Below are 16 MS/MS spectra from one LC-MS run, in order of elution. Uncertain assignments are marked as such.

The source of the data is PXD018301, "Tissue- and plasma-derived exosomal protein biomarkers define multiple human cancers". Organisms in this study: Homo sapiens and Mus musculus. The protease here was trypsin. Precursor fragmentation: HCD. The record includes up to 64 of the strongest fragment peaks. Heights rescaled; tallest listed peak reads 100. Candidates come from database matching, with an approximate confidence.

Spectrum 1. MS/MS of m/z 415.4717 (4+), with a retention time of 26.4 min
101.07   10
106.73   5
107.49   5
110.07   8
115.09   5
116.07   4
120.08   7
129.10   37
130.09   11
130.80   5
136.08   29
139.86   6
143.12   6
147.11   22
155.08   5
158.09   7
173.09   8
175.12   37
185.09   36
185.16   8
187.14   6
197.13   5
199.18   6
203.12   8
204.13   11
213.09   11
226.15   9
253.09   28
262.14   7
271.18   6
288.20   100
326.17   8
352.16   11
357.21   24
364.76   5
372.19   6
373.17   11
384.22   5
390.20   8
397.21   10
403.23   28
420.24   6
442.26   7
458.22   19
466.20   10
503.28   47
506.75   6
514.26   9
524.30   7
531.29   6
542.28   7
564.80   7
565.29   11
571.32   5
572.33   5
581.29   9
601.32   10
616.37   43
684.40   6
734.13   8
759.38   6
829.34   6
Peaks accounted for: y1 +R 175.12 | y2 +L 288.20 | y3 +D 403.23 | y4 +Q 531.29 | y7^2+ +RPV 442.26 | y9^2+ +DY 581.29 | b2 +KP 226.15 | b4 +GT 384.22 | b10^2+ 564.80 | y1-17 158.09 | y2-17 271.18 | y4-17 514.26 | b8-17^2+ 458.22 | b9-17^2+ 506.75 | immonium Q 101.07 | immonium Y 136.08
Assignment: KPGTNDYRPVQDLR
Certainty: confident, 99%
Theoretical neutral mass: 1657.8536 Da | Mass error: +2.5 ppm | Neutral mass: 1657.858 Da | Order taken from the database: K1-P2, G3-T4, D6-Y7, R8-V10

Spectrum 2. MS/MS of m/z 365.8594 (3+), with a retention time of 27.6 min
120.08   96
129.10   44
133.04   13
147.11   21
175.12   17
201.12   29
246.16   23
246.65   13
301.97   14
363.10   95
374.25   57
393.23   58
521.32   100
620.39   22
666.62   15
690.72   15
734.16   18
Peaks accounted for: y1 +K 147.11 | y3 +AR 374.25 | y4 +F 521.32 | y5 +V 620.39 | b3 +C[Carbamidomethyl]SD 363.10 | y1-18 129.10 | a1 133.04 | immonium F 120.08
Assignment: C[Carbamidomethyl]SDIVFARK
Certainty: confident, 99%
Theoretical neutral mass: 1094.5543 Da | Mass error: +1.9 ppm | Neutral mass: 1094.556 Da | Order taken from the database: C1-D3, A7-R8

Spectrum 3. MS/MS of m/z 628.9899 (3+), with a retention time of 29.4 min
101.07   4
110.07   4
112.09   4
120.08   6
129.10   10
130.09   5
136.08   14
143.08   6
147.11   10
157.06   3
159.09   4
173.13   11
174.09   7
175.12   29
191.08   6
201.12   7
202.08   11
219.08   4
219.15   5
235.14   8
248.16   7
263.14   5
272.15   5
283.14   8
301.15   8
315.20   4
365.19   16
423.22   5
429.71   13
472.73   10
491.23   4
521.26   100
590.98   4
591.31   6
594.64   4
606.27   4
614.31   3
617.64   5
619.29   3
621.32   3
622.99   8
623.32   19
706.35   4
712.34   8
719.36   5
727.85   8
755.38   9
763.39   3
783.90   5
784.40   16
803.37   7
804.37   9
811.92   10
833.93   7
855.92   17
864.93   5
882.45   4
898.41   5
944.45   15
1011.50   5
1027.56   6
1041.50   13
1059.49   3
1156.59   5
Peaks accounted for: y1 +R 175.12 | y4^2+ +RPD 272.15 | y6^2+ +GE 365.19 | y7^2+ +E 429.71 | y15^3+ 590.98 | b2 +NS 202.08 | b3 +V 301.15 | b9 1027.56 | b10 +E 1156.59 | b15^2+ 855.92 | y6-17 712.34 | y12-17^2+ 727.85 | y13-18^2+ 783.90 | y13-17^2+ 784.40 | y14-17^2+ 833.93 | b3-18 283.14 | a2 174.09 | prec-18^3+ 622.99 | prec-17^3+ 623.32 | immonium R-17 112.09 | y15^3+ isotope 591.31
Assignment: NSVLTNRIEEGERPDR
Certainty: fairly confident, 90%
Theoretical neutral mass: 1883.9450 Da | Mass error: +1.5 ppm | Neutral mass: 1883.948 Da | Order taken from the database: L4-E9, G11-E12, R13-D15

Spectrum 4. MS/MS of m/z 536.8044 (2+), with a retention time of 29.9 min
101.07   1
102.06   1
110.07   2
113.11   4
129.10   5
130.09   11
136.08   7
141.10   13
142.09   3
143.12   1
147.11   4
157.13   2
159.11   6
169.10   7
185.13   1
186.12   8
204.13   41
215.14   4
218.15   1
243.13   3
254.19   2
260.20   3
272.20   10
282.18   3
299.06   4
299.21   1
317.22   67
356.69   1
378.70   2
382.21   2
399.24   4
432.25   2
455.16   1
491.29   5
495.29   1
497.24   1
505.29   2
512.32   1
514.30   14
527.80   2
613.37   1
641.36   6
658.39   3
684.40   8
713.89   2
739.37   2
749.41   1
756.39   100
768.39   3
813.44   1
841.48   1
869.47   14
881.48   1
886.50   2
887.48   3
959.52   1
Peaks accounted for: y1 +K 147.11 | y2 +G 204.13 | y3 +L 317.22 | b7 756.39 | b8 +L 869.47 | y1-18 129.10 | y1-17 130.09 | y2-18 186.12 | y3-18 299.21 | b7-17 739.37 | a8 841.48 | prec-18^2+ 527.80 | internal TL 215.14 | immonium Q 101.07
Assignment: TPLQQSTLGK
Certainty: tentative, 60%
Neutral mass: 1071.594 Da

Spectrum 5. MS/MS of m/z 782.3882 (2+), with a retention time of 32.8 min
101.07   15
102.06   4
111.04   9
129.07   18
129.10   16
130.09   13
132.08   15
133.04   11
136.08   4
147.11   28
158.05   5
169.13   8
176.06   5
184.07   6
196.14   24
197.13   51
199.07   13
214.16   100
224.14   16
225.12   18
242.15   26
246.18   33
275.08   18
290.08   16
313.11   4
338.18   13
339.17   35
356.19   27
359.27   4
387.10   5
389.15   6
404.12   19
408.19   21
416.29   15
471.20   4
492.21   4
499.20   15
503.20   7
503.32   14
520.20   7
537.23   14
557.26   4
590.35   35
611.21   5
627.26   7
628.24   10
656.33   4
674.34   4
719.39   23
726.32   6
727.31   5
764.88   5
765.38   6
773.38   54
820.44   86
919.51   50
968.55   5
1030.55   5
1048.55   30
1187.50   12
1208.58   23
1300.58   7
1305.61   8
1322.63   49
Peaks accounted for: y1 +K 147.11 | y2 +V 246.18 | y3 +I 359.27 | y4 +G 416.29 | y5 +S 503.32 | y6 +S 590.35 | y7 +E 719.39 | y8 +T 820.44 | y9 +V 919.51 | y10 +E 1048.55 | y11 +C[Carbamidomethyl] 1208.58 | y12 +N 1322.63 | b2 +QI 242.15 | b3 +N 356.19 | y1-18 129.10 | y1-17 130.09 | y10-18 1030.55 | y12-17 1305.61 | b2-18 224.14 | b2-17 225.12 | b3-18 338.18 | b3-17 339.17 | b4-17 499.20 | b5-18 627.26 | b5-17 628.24 | b6-18 726.32 | b6-17 727.31 | b11-18 1187.50 | b12-18 1300.58 | a1 101.07 | a2 214.16 | prec-18^2+ 773.38 | internal NC[Carbamidomethyl] 275.08 | internal C[Carbamidomethyl]E 290.08 | internal C[Carbamidomethyl]EV 389.15 | internal NC[Carbamidomethyl]E 404.12 | internal NC[Carbamidomethyl]EV 503.20 | immonium E 102.06 | immonium C(cam) 133.04
Assignment: QINC[Carbamidomethyl]EVTESSGIVK
Certainty: confident, 99%
Theoretical neutral mass: 1562.7610 Da | Mass error: +0.5 ppm | Neutral mass: 1562.762 Da | Order taken from the database: Q1-I2

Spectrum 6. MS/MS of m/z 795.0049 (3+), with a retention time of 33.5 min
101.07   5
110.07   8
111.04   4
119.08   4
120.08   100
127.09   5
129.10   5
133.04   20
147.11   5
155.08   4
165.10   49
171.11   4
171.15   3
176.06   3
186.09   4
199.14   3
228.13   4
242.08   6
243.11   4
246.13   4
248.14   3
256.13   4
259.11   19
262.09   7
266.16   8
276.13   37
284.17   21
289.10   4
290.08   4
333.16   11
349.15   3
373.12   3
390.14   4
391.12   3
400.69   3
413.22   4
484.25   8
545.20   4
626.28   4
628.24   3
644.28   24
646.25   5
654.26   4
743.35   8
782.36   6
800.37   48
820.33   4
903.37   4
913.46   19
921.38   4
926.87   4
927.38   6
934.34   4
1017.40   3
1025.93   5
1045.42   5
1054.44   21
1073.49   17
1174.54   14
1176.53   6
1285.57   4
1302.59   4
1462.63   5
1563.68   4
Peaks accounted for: y1 +K 147.11 | y2 +H 284.17 | y3 +E 413.22 | y4 +A 484.25 | y5 +C[Carbamidomethyl] 644.28 | y6 +V 743.35 | y7 +G 800.37 | y7^2+ 400.69 | y8 +L 913.46 | y9 +C[Carbamidomethyl] 1073.49 | y10 +T 1174.54 | y11 +Q 1302.59 | y12 +C[Carbamidomethyl] 1462.63 | y13 +T 1563.68 | y15^2+ +C[Carbamidomethyl]E 926.87 | y17^2+ +PT 1025.93 | y18^2+ +G 1054.44 | b2 +FQ 276.13 | b3 +G 333.16 | b7 820.33 | b8 +T 921.38 | y1-18 129.10 | y2-18 266.16 | y5-18 626.28 | y7-18 782.36 | y11-17 1285.57 | y18-18^2+ 1045.42 | b2-17 259.11 | b8-18 903.37 | a2 248.14 | internal GP-28 127.09 | internal GP 155.08 | internal LG 171.11 | internal QG 186.09 | internal GPT 256.13 | internal TC[Carbamidomethyl] 262.09 | internal C[Carbamidomethyl]Q 289.10 | internal C[Carbamidomethyl]E 290.08 | internal TC[Carbamidomethyl]Q 390.14 | immonium Q 101.07 | immonium H 110.07 | immonium F 120.08 | immonium C(cam) 133.04 | y15^2+ isotope 927.38
Assignment: FQGPTC[Carbamidomethyl]ETC[Carbamidomethyl]QTC[Carbamidomethyl]LGVC[Carbamidomethyl]AEHK
Certainty: confident, 99%
Theoretical neutral mass: 2381.9861 Da | Mass error: +2.8 ppm | Neutral mass: 2381.993 Da | Order taken from the database: F1-Q2, P4-T5, C6-E7

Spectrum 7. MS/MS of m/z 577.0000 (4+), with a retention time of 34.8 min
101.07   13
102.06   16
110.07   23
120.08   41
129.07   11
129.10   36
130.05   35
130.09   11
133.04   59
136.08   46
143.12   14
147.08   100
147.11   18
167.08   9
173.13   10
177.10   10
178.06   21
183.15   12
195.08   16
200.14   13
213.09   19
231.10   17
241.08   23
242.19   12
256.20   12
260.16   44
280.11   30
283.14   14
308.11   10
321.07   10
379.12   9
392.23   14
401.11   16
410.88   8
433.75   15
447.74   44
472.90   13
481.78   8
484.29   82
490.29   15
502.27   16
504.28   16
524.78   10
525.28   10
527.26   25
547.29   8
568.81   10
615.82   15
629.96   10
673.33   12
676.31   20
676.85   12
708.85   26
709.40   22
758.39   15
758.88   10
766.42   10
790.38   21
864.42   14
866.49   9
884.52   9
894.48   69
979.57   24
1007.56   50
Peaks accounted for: y1 +K 147.11 | y10^2+ 547.29 | y11^2+ +H 615.82 | y11^3+ 410.88 | y12^2+ +D 673.33 | y13^2+ +A 708.85 | y13^3+ 472.90 | y14^2+ +Y 790.38 | y14^3+ 527.26 | y1-18 129.10 | y1-17 130.09 | y2-18 200.14 | y13-64^2+ 676.85 | y14-64^2+ 758.39 | b2-18 241.08 | b3-18 401.11 | a1 102.06 | a2 231.10 | internal LVRD 484.29 | immonium H 110.07 | immonium F 120.08 | immonium C(cam) 133.04 | immonium Y 136.08
Assignment: EEC[Carbamidomethyl]C[Carbamidomethyl]FYADHTGLVRDSM[Oxidation]AK
Certainty: fairly confident, 90%
Theoretical neutral mass: 2303.9609 Da | Mass error: +4.3 ppm | Neutral mass: 2303.971 Da | Order taken from the database: E1-F5, T10-A18

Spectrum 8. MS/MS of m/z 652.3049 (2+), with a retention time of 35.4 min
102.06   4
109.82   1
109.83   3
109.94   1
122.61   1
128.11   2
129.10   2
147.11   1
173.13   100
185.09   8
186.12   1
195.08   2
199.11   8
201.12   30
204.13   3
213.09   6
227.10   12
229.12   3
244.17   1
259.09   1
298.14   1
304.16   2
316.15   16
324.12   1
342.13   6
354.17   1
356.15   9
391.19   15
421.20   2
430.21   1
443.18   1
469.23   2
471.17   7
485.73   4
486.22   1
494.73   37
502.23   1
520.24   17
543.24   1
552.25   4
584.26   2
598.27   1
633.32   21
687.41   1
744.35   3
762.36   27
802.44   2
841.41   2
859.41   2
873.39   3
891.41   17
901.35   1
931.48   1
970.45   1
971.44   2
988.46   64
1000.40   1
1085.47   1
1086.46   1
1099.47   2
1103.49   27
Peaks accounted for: y2 +RE 304.16 | y3 +S 391.19 | y4 +E 520.24 | y9 1103.49 | y9^2+ 552.25 | b2 +SI 201.12 | y4-18 502.23 | y9-18 1085.47 | y9-17 1086.46 | y9-18^2+ 543.24 | a2 173.13 | internal VES-18 298.14 | internal VES 316.15 | internal EPE 356.15 | internal IEPE 469.23 | internal PEEVE 584.26 | immonium E 102.06
Assignment: SIEPEEVESRE
Certainty: fairly confident, 90%
Theoretical neutral mass: 1302.5939 Da | Mass error: +1.0 ppm | Neutral mass: 1302.595 Da | Order taken from the database: S1-I2, E3-V7, R10-E11

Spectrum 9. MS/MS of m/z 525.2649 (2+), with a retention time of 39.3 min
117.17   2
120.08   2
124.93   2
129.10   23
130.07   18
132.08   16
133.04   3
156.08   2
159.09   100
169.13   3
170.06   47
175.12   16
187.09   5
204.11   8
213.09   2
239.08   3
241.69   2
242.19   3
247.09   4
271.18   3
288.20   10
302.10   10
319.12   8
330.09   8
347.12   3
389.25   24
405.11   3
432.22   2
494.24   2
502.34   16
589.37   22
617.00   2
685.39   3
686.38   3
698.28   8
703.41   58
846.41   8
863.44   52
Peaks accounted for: y1 +R 175.12 | y2 +I 288.20 | y3 +T 389.25 | y4 +L 502.34 | y5 +S 589.37 | y6 +N 703.41 | y7 +C[Carbamidomethyl] 863.44 | b2 +WC[Carbamidomethyl] 347.12 | y2-17 271.18 | y6-18 685.39 | y6-17 686.38 | y7-17 846.41 | a2 319.12 | immonium C(cam) 133.04 | immonium W 159.09
Assignment: WC[Carbamidomethyl]NSLTIR
Certainty: confident, 99%
Theoretical neutral mass: 1048.5124 Da | Mass error: +2.7 ppm | Neutral mass: 1048.515 Da | Order taken from the database: none

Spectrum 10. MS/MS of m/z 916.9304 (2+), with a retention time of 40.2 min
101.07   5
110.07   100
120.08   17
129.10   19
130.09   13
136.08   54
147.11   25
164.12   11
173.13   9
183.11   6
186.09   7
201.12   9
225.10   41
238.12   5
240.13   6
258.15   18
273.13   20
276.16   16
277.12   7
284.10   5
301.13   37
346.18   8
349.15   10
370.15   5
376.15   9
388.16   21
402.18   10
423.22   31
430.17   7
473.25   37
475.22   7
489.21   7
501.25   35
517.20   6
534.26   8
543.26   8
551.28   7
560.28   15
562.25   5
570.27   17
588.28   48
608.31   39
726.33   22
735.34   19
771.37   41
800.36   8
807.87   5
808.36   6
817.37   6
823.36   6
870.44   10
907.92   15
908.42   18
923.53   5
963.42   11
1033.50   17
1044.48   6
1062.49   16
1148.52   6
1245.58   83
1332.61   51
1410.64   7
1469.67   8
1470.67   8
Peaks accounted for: y1 +K 147.11 | y2 +E 276.16 | y3 +F 423.22 | y4 +Q 551.28 | y5 +G 608.31 | y6 +Y 771.37 | y7 +V 870.44 | y8 +Y 1033.50 | y9 +D 1148.52 | y10 +P 1245.58 | y11 +S 1332.61 | y12 +H 1469.67 | y12^2+ 735.34 | b2 +VT 201.12 | b4 +YH 501.25 | b5 +S 588.28 | b7 +PD 800.36 | b8 +Y 963.42 | b9 +V 1062.49 | b12 +YGQ 1410.64 | y1-18 129.10 | y1-17 130.09 | y2-18 258.15 | y4-17 534.26 | y12-18^2+ 726.33 | y13-18^2+ 807.87 | y13-17^2+ 808.36 | b2-18 183.11 | b3-18 346.18 | b5-18 570.27 | b9-18 1044.48 | a2 173.13 | a4 473.25 | a5 560.28 | prec-18^2+ 907.92 | prec-17^2+ 908.42 | internal GQ 186.09 | internal HS 225.10 | internal YH-28 273.13 | internal FE 277.12 | internal YH 301.13 | internal YGQ 349.15 | internal YHS-18 370.15 | internal PDY 376.15 | internal YHS 388.16 | internal TYH 402.18 | internal PDYV 475.22 | internal TYHS 489.21 | immonium Q 101.07 | immonium H 110.07 | immonium F 120.08 | immonium Y 136.08 | y12 isotope 1470.67
Assignment: VTYHSPDYVYGQFEK
Certainty: confident, 99%
Theoretical neutral mass: 1831.8417 Da | Mass error: +2.5 ppm | Neutral mass: 1831.846 Da | Order taken from the database: V1-T2

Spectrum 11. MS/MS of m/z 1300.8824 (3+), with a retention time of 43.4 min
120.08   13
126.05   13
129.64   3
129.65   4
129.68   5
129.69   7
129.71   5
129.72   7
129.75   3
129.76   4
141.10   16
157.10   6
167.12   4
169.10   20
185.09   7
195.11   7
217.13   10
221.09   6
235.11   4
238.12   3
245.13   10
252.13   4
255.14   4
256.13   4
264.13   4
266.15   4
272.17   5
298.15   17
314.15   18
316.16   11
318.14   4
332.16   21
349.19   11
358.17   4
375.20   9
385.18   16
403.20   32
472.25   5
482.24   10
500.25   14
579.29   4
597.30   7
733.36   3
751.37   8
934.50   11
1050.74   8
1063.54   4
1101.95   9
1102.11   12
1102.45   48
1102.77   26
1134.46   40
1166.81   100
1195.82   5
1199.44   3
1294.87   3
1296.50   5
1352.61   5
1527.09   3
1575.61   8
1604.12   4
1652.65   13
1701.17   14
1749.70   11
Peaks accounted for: y2 +PR 272.17 | y8 934.50 | y9 +E 1063.54 | y11 +C[Carbamidomethyl]E 1352.61 | y27^2+ 1527.09 | y28^2+ +P 1575.61 | y29^2+ +G 1604.12 | y30^2+ +P 1652.65 | y31^2+ +P 1701.17 | y33^3+ +SP 1195.82 | b2 +AP 169.10 | b3 +F 316.16 | b4 +S 403.20 | b5 +P 500.25 | b6 +P 597.30 | b8 +PG 751.37 | y2-17 255.14 | b3-18 298.15 | b4-18 385.18 | b5-18 482.24 | b6-18 579.29 | b8-18 733.36 | a2 141.10 | a4 375.20 | a5 472.25 | prec-18^3+ 1294.87 | internal PPG 252.13 | internal PFS-18 314.15 | internal PFS 332.16 | internal PPPG 349.19 | immonium F 120.08
Assignment: APFSPPPGPPC[Carbamidomethyl]C[Carbamidomethyl]SGSSDSTSGC[Carbamidomethyl]SRDC[Carbamidomethyl]EEPLTSYTPR
Certainty: fairly confident, 90%
Theoretical neutral mass: 3899.6131 Da | Mass error: +3.1 ppm | Neutral mass: 3899.625 Da | Order taken from the database: A1-P2, P10-D25, C26-E27, P29-T34, P35-R36

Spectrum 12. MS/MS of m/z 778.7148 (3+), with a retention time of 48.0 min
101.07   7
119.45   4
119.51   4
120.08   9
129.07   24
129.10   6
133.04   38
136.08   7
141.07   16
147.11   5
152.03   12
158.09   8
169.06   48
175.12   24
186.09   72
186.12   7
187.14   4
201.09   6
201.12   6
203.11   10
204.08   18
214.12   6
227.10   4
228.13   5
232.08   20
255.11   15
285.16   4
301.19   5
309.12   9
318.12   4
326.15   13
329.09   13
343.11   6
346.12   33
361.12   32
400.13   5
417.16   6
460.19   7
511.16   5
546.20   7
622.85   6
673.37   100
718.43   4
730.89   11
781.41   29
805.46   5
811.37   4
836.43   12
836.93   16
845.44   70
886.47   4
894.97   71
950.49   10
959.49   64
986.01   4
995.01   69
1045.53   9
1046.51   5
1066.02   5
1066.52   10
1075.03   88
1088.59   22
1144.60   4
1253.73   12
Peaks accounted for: y1 +R 175.12 | y6 718.43 | y7 +S 805.46 | y9 +PW 1088.59 | y10^2+ +R 622.85 | y11^2+ +T 673.37 | y12^2+ +D 730.89 | y13^2+ +T 781.41 | y14^2+ +Q 845.44 | y15^2+ +V 894.97 | y16^2+ +E 959.49 | y17^2+ +A 995.01 | y18^2+ +C[Carbamidomethyl] 1075.03 | b2 +GQ 186.09 | b3 +C[Carbamidomethyl] 346.12 | b4 +A 417.16 | b5 +E 546.20 | y14-18^2+ 836.43 | y14-17^2+ 836.93 | y15-17^2+ 886.47 | y16-18^2+ 950.49 | y17-18^2+ 986.01 | y18-18^2+ 1066.02 | y18-17^2+ 1066.52 | b2-17 169.06 | b3-17 329.09 | b4-17 400.13 | a2 158.09 | a3 318.12 | internal AE 201.09 | internal C[Carbamidomethyl]A-28 204.08 | internal VQ 228.13 | internal C[Carbamidomethyl]A 232.08 | internal C[Carbamidomethyl]AE-18 343.11 | internal C[Carbamidomethyl]AE 361.12 | internal C[Carbamidomethyl]AEV 460.19 | immonium Q 101.07 | immonium C(cam) 133.04 | immonium Y 136.08
Assignment: GQC[Carbamidomethyl]AEVQTDTRPWSGPYILR
Certainty: confident, 99%
Theoretical neutral mass: 2333.1223 Da | Mass error: +0.1 ppm | Neutral mass: 2333.123 Da | Order taken from the database: G1-Q2, P12-W13, G15-L19

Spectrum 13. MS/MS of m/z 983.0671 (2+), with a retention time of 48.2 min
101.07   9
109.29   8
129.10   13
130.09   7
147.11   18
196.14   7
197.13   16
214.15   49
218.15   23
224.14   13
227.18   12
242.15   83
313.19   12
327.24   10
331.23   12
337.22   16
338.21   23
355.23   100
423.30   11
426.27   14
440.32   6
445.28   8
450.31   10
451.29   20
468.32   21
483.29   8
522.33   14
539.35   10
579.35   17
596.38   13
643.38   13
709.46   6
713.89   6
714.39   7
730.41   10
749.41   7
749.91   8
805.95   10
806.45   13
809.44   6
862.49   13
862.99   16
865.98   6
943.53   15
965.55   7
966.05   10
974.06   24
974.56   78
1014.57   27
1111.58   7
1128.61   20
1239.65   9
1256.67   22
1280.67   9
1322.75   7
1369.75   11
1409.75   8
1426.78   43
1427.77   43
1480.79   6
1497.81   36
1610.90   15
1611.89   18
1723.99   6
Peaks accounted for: y1 +K 147.11 | y2 +A 218.15 | y3 +L 331.23 | y4 +N 445.28 | y6 +PT 643.38 | y7 +S 730.41 | y9 +GR 943.53 | y10 +A 1014.57 | y11 +N 1128.61 | y12 +Q 1256.67 | y13 +L 1369.75 | y14 +G 1426.78 | y14^2+ 713.89 | y15 +A 1497.81 | y15^2+ 749.41 | y16 +L 1610.90 | y16^2+ 805.95 | y17 +L 1723.99 | y17^2+ 862.49 | b2 +QL 242.15 | b3 +L 355.23 | b4 +L 468.32 | b5 +A 539.35 | b6 +G 596.38 | b7 +L 709.46 | b13 1322.75 | y1-18 129.10 | y1-17 130.09 | y11-17 1111.58 | y12-17 1239.65 | y14-17 1409.75 | y15-17 1480.79 | b2-18 224.14 | b3-18 337.22 | b3-17 338.21 | b4-18 450.31 | b4-17 451.29 | b5-17 522.33 | b6-17 579.35 | b16-17^2+ 809.44 | b17-17^2+ 865.98 | a1 101.07 | a2 214.15 | a3 327.24 | a4 440.32 | prec-18^2+ 974.06 | prec-17^2+ 974.56 | internal LL 227.18 | y14^2+ isotope 714.39 | y15^2+ isotope 749.91 | y16^2+ isotope 806.45 | y17^2+ isotope 862.99 | y14 isotope 1427.77 | y16 isotope 1611.89
Assignment: QLLLAGLQNAGRSPTNLAK
Certainty: confident, 99%
Theoretical neutral mass: 1964.1167 Da | Mass error: +1.5 ppm | Neutral mass: 1964.120 Da | Order taken from the database: Q1-L2, G11-R12, P14-T15

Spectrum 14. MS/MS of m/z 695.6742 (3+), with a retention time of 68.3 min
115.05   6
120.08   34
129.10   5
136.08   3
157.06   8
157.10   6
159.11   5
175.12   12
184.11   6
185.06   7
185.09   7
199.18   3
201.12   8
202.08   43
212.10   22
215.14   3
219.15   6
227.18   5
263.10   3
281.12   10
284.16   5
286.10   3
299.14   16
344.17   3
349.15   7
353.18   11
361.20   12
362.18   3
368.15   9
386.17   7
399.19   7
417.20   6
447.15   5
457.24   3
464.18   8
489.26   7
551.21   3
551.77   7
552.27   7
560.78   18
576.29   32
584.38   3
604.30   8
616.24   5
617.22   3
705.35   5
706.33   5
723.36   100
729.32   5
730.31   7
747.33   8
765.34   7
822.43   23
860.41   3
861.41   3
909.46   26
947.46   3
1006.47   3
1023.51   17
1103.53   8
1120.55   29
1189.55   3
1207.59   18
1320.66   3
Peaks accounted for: y1 +R 175.12 | y2 +W 361.20 | y3 +Q 489.26 | y4 +S 576.29 | y5 +F 723.36 | y5^2+ 362.18 | y6 +V 822.43 | y7 +S 909.46 | y8 +N 1023.51 | y9 +P 1120.55 | y9^2+ 560.78 | y10 +S 1207.59 | y10^2+ 604.30 | b2 +SN 202.08 | b3 +F 349.15 | b4 +D 464.18 | b5 +S 551.21 | b7 +TL 765.34 | y2-17 344.17 | y5-18 705.35 | y5-17 706.33 | y5-18^2+ 353.18 | y8-17 1006.47 | y9-17 1103.53 | y9-18^2+ 551.77 | y9-17^2+ 552.27 | b2-17 185.06 | b4-17 447.15 | b7-18 747.33 | b8-18 860.41 | internal SP-28 157.10 | internal PN-28 184.11 | internal SP 185.09 | internal LI-28 199.18 | internal IS 201.12 | internal PN 212.10 | internal TL 215.14 | internal LI 227.18 | internal FD 263.10 | internal SPN-18 281.12 | internal SPN 299.14 | internal SPNS 386.17 | internal DSTL 417.20 | immonium F 120.08 | b8-18 isotope 861.41
Assignment: SNFDSTLISPNSVFSQWR
Certainty: confident, 99%
Theoretical neutral mass: 2083.9963 Da | Mass error: +2.1 ppm | Neutral mass: 2084.001 Da | Order taken from the database: S1-N2, T6-L7

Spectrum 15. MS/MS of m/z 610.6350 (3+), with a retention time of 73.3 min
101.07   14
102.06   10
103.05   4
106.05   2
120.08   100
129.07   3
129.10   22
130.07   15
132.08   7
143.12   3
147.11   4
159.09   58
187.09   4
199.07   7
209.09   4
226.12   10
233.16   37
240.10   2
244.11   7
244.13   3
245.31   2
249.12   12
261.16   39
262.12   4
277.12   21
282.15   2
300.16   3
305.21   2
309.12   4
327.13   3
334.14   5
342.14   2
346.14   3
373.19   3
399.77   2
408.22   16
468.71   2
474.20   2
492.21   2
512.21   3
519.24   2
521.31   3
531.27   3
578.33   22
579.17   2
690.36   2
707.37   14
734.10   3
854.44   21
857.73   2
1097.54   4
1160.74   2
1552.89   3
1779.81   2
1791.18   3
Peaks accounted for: y1 +K 147.11 | y3 +FN 408.22 | y4 +L 521.31 | y5 +G 578.33 | y6 +E 707.37 | y7 +F 854.44 | y9 +GW 1097.54 | b2 +LF 261.16 | y1-18 129.10 | y2-17 244.13 | y6-17 690.36 | a2 233.16 | internal GW 244.11 | internal FE-28 249.12 | internal FN 262.12 | internal FE 277.12 | internal EGL-18 282.15 | internal EGL 300.16 | internal FEG 334.14 | internal FESQ 492.21 | immonium Q 101.07 | immonium E 102.06 | immonium F 120.08 | immonium W 159.09
Assignment: LFESQQGWFEGLFNK
Certainty: confident, 99%
Theoretical neutral mass: 1828.8784 Da | Mass error: +2.6 ppm | Neutral mass: 1828.883 Da | Order taken from the database: L1-F2, E3-Q6, G7-W8, F13-N14

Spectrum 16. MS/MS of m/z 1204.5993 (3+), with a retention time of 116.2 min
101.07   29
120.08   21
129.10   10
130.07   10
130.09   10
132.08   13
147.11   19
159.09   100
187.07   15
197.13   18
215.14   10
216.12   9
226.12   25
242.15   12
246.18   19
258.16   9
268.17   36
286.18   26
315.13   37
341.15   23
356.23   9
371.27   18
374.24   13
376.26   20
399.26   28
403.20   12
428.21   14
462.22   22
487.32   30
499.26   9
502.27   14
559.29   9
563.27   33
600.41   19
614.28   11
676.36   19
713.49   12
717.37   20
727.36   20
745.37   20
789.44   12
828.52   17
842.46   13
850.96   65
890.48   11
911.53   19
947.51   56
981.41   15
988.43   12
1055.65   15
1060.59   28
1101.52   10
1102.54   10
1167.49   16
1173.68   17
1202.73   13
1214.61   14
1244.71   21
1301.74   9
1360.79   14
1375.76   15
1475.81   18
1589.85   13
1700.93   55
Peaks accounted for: y1 +K 147.11 | y2 +V 246.18 | y3 +Q 374.24 | y4 +L 487.32 | y5 +I 600.41 | y6 +I 713.49 | y7 +D 828.52 | y9 +NL 1055.65 | y12 +GTF 1360.79 | y13 +D 1475.81 | y15 +PQ 1700.93 | y15^2+ 850.96 | b8 981.41 | b9 +W 1167.49 | y1-18 129.10 | y1-17 130.09 | y3-18 356.23 | internal PQD 341.15 | internal PTFG 403.20 | internal PTFGV 502.27 | internal PTFGVG 559.29 | immonium Q 101.07 | immonium F 120.08 | immonium W 159.09
Assignment: WVTFC[Carbamidomethyl]SAEWPTFGVGWPQDGTFNLDIILQVK
Certainty: fairly confident, 90%
Theoretical neutral mass: 3610.7595 Da | Mass error: +4.6 ppm | Neutral mass: 3610.776 Da | Order taken from the database: W1-E8, P10-W16, P17-Q18, G20-F22, N23-L24